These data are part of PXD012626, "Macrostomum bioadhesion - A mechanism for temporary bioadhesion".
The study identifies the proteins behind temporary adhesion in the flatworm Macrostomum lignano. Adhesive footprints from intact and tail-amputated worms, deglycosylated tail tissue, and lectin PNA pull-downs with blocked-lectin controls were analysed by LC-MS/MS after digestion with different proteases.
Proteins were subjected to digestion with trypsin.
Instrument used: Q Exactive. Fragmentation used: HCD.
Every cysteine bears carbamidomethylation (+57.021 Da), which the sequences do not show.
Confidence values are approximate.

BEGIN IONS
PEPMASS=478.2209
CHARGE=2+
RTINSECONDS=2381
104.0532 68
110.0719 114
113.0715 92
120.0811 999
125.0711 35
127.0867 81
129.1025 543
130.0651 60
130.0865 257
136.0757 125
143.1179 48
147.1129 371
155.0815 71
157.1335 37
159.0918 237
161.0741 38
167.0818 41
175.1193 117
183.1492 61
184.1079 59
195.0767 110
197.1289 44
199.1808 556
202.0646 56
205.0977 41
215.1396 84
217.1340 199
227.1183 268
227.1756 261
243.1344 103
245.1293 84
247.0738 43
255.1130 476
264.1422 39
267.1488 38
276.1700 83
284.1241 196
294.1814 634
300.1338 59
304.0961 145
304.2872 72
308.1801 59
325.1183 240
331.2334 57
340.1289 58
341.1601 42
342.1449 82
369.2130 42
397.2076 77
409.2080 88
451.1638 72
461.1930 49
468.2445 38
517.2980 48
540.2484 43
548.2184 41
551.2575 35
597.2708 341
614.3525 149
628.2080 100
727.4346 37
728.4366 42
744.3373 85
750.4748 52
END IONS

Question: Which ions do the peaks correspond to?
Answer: {"y1": 147.1129, "y2": 294.1814, "y3": 409.2080, "y4": 540.2484, "y5": 597.2708, "y6": 744.3373, "y1-H2O": 129.1025, "y1-NH3": 130.0865, "y2-H2O": 276.1700, "b2-NH3": 195.0767, "b3-H2O": 341.1601, "b3-NH3": 342.1449, "a2": 184.1079, "int. GMD": 304.0961, "int. FGMD": 451.1638, "int. PFGMD": 548.2184, "Imm-M": 104.0532, "Imm-F": 120.0811}

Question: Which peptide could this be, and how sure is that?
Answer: NPFGMDFK (prob. 99%)